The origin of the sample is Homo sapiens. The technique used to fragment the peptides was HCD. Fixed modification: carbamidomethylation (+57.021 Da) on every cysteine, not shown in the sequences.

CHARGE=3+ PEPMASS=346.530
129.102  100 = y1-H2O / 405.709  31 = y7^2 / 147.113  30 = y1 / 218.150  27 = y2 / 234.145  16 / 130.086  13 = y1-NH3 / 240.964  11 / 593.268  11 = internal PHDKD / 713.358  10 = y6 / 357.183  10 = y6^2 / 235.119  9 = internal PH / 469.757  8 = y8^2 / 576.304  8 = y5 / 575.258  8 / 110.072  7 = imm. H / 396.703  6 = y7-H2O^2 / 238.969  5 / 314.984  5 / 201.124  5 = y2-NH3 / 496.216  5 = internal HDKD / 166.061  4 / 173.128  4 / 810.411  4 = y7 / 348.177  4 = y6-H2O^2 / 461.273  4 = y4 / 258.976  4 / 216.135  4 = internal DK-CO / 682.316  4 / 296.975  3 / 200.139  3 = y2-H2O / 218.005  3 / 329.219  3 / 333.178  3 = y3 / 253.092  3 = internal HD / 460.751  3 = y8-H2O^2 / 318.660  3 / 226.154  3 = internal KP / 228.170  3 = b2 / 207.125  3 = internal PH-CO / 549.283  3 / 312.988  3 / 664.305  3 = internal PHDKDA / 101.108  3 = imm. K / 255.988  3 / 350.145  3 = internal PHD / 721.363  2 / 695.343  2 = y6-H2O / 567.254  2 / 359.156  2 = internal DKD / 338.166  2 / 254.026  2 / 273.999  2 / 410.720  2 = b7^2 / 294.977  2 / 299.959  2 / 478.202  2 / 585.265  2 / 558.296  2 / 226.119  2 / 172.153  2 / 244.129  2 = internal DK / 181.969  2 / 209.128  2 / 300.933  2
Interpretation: VKPHDKDAK - confident
PTMs: none
Monoisotopic mass: 1036.5665 Da
Share of listed intensity explained: 75%
Bonds covered: 8 of 8
Source protein: Serine/threonine-protein phosphatase 5 (PPP5C, P53041)
Taxon: Homo sapiens
Residues whose order the peaks leave open: none